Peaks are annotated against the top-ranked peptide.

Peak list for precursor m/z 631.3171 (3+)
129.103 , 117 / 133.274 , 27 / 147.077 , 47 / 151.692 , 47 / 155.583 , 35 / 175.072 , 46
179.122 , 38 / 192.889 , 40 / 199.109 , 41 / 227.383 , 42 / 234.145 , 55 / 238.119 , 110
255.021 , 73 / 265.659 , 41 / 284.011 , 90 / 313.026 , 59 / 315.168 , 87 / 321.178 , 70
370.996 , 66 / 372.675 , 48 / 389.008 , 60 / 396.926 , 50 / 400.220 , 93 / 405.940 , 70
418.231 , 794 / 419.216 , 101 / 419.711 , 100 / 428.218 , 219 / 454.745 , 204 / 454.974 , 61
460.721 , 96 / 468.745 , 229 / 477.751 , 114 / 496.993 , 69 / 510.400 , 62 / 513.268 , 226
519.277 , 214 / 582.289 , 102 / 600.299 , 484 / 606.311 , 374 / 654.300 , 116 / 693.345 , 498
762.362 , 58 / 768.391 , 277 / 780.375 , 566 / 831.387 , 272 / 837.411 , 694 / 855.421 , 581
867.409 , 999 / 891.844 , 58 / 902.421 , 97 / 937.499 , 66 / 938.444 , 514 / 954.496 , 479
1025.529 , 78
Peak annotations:
234.145	y(2)
321.178	y(3)
418.231	y(4)
519.277	y(5)
606.311	y(6)
693.345	y(7)
780.375	y(8)
867.409	y(9)
938.444	y(10)
315.168	b(3)
513.268	b(5)
600.299	b(6)
768.391	b(8)
855.421	b(9)
428.218	b(9)²⁺
954.496	b(10)
477.751	b(10)²⁺
1025.529	b(11)
129.103	y(1)-H2O
400.220	y(4)-H2O
762.362	y(8)-H2O
460.721	y(10)-H2O²⁺
582.289	b(6)-H2O
837.411	b(9)-H2O
468.745	b(10)-H2O²⁺
147.077	int SS-CO
175.072	int SS
199.109	int PT
Interpretation: KDAPTSPASVASSSSTPSSK (99%)
Modified residues: none
Molecular formula: C77H130N22O33
Precursor mass error: +6.6 ppm
Neutral mass: 1890.929 Da
Order not fixed by the main ion series: K1-A3, P4-T5, P7-A8, S19-K20

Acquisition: The sample comes from Homo sapiens. Cleaved with trypsin. Fragmentation used: HCD.